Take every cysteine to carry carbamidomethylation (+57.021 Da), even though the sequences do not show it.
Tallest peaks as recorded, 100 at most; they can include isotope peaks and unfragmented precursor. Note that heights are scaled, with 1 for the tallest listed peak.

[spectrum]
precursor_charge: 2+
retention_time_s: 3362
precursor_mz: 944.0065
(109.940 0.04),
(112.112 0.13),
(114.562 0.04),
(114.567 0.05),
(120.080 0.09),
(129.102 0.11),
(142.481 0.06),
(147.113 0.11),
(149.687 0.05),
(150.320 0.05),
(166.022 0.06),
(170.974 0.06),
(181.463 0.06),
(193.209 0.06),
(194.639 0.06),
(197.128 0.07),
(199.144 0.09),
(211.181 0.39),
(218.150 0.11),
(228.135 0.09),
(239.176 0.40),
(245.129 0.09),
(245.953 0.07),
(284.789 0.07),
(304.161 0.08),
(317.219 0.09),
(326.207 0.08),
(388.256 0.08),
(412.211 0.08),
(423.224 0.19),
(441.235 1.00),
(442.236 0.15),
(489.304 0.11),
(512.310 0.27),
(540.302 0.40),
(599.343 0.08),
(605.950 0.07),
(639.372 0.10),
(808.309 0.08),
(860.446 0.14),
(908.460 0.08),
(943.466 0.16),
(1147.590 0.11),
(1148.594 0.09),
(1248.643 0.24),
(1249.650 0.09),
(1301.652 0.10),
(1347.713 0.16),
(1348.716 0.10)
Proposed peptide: [+26.0157]-VLSDVVTSTVNDAATAVAK
Chance of being right: 90%
Calculated mass: 1885.9997 Da | Explained intensity: 71% | Bond coverage: 12 of 18 | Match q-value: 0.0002 | Residues the ladder does not order: V1-L2, S8-V10, N11-A14
Explained peaks: y1-H2O 129.102, y1 147.113, internal VV 199.144, a2 211.181, y2 218.150, b2 239.176, y3 317.219, b3 326.207, y4 388.256, b4-H2O 423.224, b4 441.235, b4 isotope 442.236, y5 489.304, a5 512.310, b5 540.302, b6 639.372, y9 860.446, y12 1147.590, y12 isotope 1148.594, y13 1248.643, y13 isotope 1249.650, y14 1347.713, y14 isotope 1348.716

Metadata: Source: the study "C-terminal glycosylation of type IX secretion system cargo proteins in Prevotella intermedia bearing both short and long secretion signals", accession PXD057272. Organism: Prevotella intermedia ATCC 25611 = DSM 20706. Recorded for this sample: strain: ATCC 25611; medium: brain-heart infusion and tryptic soy broth with hemin, vitamin K and cysteine; time: 24 h growth. Digestion was done with trypsin. Data acquired on Orbitrap Fusion Lumos.